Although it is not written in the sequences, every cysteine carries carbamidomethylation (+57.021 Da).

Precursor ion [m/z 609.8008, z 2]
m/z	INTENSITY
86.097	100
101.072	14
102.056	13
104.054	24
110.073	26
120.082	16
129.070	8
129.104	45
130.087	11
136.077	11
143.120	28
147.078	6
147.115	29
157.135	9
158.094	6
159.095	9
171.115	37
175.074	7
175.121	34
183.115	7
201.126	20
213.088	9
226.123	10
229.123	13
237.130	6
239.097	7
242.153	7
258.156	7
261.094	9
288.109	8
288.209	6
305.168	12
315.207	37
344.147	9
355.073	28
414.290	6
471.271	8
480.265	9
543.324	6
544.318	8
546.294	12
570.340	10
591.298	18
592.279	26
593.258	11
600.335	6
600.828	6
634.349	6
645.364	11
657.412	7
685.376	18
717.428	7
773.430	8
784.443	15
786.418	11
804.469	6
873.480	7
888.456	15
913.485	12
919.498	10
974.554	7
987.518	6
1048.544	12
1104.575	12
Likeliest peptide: SSMEVDVQAPR
Probability: 0.95
Mods: none; Chemical formula: C49H83N15O19S; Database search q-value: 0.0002; Protein's organism: Homo sapiens; Specificity: one end was not made by the enzyme; Order not fixed by the main ion series: Q8-P10
Annotation:
175.121,y1
471.271,y4
570.340,y5
685.376,y6
784.443,y7
913.485,y8
175.074,b2
158.094,y1-NH3
288.109,b3-H2O
147.078,a2
101.072,immonium Q
102.056,immonium E
104.054,immonium M

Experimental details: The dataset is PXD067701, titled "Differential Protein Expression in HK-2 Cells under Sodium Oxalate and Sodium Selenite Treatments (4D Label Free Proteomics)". Derived from Homo sapiens. Sample conditions: strain: HK-2; material: cells. Digestion was done with trypsin. Fragment spectra were generated by HCD and measured on Q Exactive.